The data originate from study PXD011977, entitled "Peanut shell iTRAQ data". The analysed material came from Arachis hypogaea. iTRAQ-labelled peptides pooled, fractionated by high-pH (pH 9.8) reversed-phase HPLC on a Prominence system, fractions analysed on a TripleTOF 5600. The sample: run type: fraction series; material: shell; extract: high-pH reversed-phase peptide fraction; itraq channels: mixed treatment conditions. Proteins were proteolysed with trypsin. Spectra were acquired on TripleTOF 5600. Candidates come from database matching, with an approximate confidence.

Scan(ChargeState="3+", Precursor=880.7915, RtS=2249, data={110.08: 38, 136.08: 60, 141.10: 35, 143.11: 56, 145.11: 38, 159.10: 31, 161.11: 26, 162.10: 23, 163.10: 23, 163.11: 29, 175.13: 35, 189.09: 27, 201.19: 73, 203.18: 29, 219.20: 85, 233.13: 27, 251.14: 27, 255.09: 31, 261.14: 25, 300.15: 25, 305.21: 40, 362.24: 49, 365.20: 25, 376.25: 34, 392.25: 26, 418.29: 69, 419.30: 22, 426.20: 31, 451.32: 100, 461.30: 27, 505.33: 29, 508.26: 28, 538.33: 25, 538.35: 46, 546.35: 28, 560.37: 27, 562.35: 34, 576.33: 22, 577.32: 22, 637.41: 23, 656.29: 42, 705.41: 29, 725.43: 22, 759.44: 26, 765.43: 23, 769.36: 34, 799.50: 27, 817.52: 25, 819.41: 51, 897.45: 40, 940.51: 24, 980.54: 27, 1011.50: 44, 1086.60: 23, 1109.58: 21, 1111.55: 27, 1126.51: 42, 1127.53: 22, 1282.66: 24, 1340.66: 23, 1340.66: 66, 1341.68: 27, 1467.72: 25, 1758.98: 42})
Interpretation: [+304.2054]-AGLASLYQDGSM[+15.9949]LTFEGQK[+304.2054], highly likely, 90%
Matched intensity: 17% | Precursor neutral mass: 2639.353 Da
Peak labels: {"136.08": "imm(Y)", "305.21": "tag ion", "376.25": "b1", "451.32": "y1", "546.35": "b3", "562.35": "y2-17", "765.43": "y4", "799.50": "b6-18", "817.52": "b6"}